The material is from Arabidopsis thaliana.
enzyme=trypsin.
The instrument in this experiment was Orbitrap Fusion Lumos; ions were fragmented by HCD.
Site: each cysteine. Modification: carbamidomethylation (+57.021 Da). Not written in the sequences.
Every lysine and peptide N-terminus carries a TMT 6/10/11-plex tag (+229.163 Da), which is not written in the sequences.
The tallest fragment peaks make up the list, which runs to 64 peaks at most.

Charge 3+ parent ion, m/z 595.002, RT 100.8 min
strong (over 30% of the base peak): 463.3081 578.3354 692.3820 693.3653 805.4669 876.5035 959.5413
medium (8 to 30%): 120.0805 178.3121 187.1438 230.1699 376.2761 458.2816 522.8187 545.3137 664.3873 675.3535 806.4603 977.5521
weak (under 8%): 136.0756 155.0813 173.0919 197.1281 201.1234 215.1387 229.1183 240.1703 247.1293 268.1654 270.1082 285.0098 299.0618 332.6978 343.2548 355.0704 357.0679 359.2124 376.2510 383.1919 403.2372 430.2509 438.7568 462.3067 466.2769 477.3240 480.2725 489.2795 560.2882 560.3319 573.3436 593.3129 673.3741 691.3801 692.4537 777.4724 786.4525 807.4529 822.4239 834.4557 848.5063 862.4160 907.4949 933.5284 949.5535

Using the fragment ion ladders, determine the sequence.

The precursor ion (m/z 595.002, charge 3+) has a neutral mass of 1781.984 Da.

The y ladder begins at 19.018 (water plus a proton) and is read from the C-terminus:
y1 376.2761: +357.2583 = K(+229.16)
y2 463.3081: +87.0320 = S
y3 578.3354: +115.0273 = D
y4 693.3653: +115.0299 = D
y6 907.4949: +214.1296 = a gap consistent with L/I + T
Subtracting the last y ion from MH+: 875.50 = a stretch of undetermined residues

b series, reading in from the N-terminus, initial value a proton (1.007):
b1 343.2548: +342.2475 = L/I with the terminal +229.16
b2 458.2816: +115.0268 = D
b3 545.3137: +87.0321 = S
b4 692.3820: +147.0683 = F
b5 805.4669: +113.0849 = L/I
b6 876.5035: +71.0366 = A
b7 977.5521: +101.0486 = T

Across the two ladders, b 977.5521 to the complement of y 693.3653: 113.08 = L/I

Result: LDSFLATIDDSK, 1781.982 Da (calculated). The masses do not tell L from I, so that choice is not read from the ladders.

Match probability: 0.99
Explained peaks:
376.2761  y1 +K
463.3081  y2 +S
578.3354  y3 +D
693.3653  y4 +D
907.4949  y6 +TI
343.2548  b1 +L
458.2816  b2 +D
545.3137  b3 +S
692.3820  b4 +F
805.4669  b5 +L
876.5035  b6 +A
977.5521  b7 +T
675.3535  y4-18
959.5413  b7-18
664.3873  a4
777.4724  a5
848.5063  a6
949.5535  a7
155.0813  int(AT-18)
173.0919  int(AT)
187.1438  int(TI-28)
197.1281  int(TI-18)
201.1234  int(ID-28)
215.1387  int(TI)
229.1183  int(ID)
120.0805  imm(F)
230.1699  tag ion